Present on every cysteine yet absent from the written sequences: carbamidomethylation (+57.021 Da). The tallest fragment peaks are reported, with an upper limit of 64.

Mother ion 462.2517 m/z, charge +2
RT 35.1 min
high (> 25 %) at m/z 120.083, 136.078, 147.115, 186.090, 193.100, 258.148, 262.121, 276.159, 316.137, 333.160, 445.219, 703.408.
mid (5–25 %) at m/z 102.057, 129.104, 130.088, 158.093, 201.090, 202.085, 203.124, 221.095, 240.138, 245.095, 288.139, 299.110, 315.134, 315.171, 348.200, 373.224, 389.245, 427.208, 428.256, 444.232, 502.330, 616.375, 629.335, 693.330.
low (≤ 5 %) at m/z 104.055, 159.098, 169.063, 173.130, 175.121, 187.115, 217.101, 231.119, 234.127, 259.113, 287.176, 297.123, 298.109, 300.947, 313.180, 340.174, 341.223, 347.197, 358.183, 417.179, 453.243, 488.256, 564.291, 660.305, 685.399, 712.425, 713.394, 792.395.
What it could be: {"GYSNIIEK": "99%"}
Modified residues: none | Explained intensity: 49% | Cleavages seen: 6 of 7 | Protein: UDP-N-acetylglucosamine 1-carboxyvinyltransferase (murAB, A0A1D2LBL5) | Location: 401-408 | Stretches of unproven order: G1-Y2
Peak labels: 193.100: a2 | 136.078: immonium Y | 703.408: y6 | 147.115: y1 | 276.159: y2 | 258.148: y2-H2O | 315.171: int. SNI | 129.104: y1-H2O | 202.085: int. SN | 389.245: y3 | 102.057: immonium E | 221.095: b2 | 130.088: y1-NH3 | 502.330: y4 | 616.375: y5 | 428.256: int. SNII | 341.223: int. NII | 685.399: y6-H2O | 453.243: prec-H2O++

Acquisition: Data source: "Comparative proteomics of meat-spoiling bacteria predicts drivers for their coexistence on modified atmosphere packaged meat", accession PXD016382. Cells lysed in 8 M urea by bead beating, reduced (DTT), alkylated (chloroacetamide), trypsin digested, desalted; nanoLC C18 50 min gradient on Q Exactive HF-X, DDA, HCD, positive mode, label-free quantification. Sample conditions: material: bacterial cells; medium: meat simulation medium; time: exponential growth phase. The digest was prepared with trypsin. Recorded with HCD fragmentation (instrument: Q Exactive HF-X).